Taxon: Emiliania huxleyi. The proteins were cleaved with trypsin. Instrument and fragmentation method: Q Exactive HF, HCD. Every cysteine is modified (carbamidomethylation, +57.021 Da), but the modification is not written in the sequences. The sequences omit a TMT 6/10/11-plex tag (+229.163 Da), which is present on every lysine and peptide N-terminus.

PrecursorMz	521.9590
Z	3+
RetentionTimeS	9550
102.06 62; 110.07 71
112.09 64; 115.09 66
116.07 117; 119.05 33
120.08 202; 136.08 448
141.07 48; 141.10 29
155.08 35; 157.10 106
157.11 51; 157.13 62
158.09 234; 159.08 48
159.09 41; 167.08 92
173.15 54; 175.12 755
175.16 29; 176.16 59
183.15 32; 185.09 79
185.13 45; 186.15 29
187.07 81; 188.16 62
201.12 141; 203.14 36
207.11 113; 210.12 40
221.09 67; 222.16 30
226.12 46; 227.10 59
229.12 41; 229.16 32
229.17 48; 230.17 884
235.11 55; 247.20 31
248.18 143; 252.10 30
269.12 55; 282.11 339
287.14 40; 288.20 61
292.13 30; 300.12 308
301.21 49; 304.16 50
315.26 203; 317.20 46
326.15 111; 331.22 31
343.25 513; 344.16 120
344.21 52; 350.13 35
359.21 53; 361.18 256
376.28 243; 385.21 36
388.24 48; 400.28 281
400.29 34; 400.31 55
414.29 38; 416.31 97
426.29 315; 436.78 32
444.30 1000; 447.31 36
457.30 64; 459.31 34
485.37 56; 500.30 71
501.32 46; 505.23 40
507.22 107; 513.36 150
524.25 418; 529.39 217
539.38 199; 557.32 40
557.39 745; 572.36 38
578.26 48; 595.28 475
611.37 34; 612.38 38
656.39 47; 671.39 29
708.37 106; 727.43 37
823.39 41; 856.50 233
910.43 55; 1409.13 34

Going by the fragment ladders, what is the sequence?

With m/z 521.9590 and charge 3+, the precursor has a neutral mass of 1562.855 Da.

y series, C-terminal residue first, counted from water plus a proton (19.018):
y1 175.12: +156.10 = R
y2 304.16: +129.04 = E
y3 361.18: +57.02 = G
y4 524.25: +163.07 = Y
y5 595.28: +71.03 = A
y6 708.37: +113.09 = L/I
y7 823.39: +115.02 = D
y8 910.43: +87.04 = S
Interval from the last y ion to the full peptide (MH+): 653.43 = a stretch that the mass alone does not identify

b series (read from the N-terminus; start 1.007, a proton):
b1 343.25: +342.24 = L/I with the terminal +229.16
b2 444.30: +101.05 = T
b3 557.39: +113.09 = L/I
b? 856.50: +299.11 = a stretch that the mass alone does not identify

The complement of y 910.43 lies 97.05 from b 557.39: P

Calculated mass 1562.851 Da; matched peptide LTIPSDIAYGER. The mass differences alone cannot distinguish L from I.

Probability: 0.99
Matched peaks: 175.12 [y1 +R]; 304.16 [y2 +E]; 361.18 [y3 +G]; 524.25 [y4 +Y]; 595.28 [y5 +A]; 708.37 [y6 +I]; 823.39 [y7 +D]; 910.43 [y8 +S]; 343.25 [b1 +L]; 444.30 [b2 +T]; 557.39 [b3 +I]; 856.50 [b6 +PSD]; 157.11 [y1-H2O]; 158.09 [y1-NH3]; 287.14 [y2-NH3]; 344.16 [y3-NH3]; 507.22 [y4-NH3]; 578.26 [y5-NH3]; 426.29 [b2-H2O]; 539.38 [b3-H2O]; 315.26 [a1]; 416.31 [a2]; 529.39 [a3]; 157.10 [int. PS-CO]; 157.13 [int. IA-CO]; 159.08 [int. GE-CO]; 167.08 [int. PS-H2O]; 185.09 [int. PS]; 185.13 [int. IA]; 187.07 [int. GE]; 201.12 [int. DI-CO]; 207.11 [int. AY-CO]; 221.09 [int. YG]; 229.12 [int. DI]; 235.11 [int. AY]; 282.11 [int. PSD-H2O]; 292.13 [int. AYG]; 300.12 [int. PSD]; 350.13 [int. YGE]; 102.06 [immonium E]; 112.09 [immonium R-NH3]; 136.08 [immonium Y]; 230.17 [whole tag]